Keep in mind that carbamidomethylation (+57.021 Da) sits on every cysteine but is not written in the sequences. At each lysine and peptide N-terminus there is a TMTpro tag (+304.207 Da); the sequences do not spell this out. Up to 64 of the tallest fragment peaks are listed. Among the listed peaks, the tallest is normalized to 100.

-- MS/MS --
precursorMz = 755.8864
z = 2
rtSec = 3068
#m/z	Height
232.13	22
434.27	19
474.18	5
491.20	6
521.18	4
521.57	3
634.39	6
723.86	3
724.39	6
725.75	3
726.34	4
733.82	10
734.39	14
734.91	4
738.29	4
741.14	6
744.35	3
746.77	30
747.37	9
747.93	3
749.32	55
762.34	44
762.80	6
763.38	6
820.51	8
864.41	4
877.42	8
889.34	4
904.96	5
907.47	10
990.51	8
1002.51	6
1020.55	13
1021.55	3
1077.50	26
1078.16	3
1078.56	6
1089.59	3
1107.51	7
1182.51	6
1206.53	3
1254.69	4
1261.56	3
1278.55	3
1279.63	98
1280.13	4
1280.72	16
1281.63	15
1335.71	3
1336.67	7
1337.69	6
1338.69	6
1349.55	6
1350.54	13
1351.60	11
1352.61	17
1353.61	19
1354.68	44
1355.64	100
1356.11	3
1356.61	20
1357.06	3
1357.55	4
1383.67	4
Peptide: ESLDASISGDGR
Probability correct: 99%
Monoisotopic mass: 1509.7596 Da | Precursor error: -0.9 ppm | Explained intensity: 50% | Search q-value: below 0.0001 | Protein's organism: Streptomyces formicae | Observed mass: 1509.758 Da | Order not shown by the fragments: G9-D10
Ion assignments:
| m/z | ion |
|---|---|
| 232.13 | y2 |
| 434.27 | b1 |
| 474.18 | y5-NH3 |
| 491.20 | y5 |
| 521.18 | b2 |
| 634.39 | b3 |
| 744.35 | y8-H2O |
| 746.77 | parent-H2O^2 |
| 749.32 | b4 |
| 762.34 | y8 |
| 820.51 | b5 |
| 877.42 | y9 |
| 907.47 | b6 |
| 990.51 | y10 |
| 1002.51 | b7-H2O |
| 1020.55 | b7 |
| 1021.55 | b7 iso1 |
| 1077.50 | y11 |
| 1089.59 | b8-H2O |
| 1107.51 | b8 |
| 1261.56 | b10-H2O |
| 1279.63 | b10 |
| 1336.67 | b11 |
| 1337.69 | b11 iso1 |

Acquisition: The sample was sourced from Streptomyces formicae. Recorded for this sample: material: whole-cell biomass; medium: SFM agar; time: 5 days growth. Protease: trypsin. Fragmentation: CID; instrument: Orbitrap Eclipse. Fragment tolerance: 0.5 m/z.